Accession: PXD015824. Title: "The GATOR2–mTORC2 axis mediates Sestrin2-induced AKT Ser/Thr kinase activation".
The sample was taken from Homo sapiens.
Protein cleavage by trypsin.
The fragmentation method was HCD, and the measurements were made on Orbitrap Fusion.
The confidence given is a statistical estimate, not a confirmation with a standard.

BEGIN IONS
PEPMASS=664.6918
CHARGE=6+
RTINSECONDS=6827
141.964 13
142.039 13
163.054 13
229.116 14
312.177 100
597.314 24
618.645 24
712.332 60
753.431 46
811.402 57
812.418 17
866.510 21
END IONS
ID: IKDWPILVEAIDGRPIASGPVVHETHDLIVDLGDHR
How sure: 0.60
Observed mass: 3982.107 Da
Annotated peaks:
229.116 int VE
312.177 y2+
597.314 y5+
712.332 y6+
753.431 b6+
811.402 y7+
866.510 b7+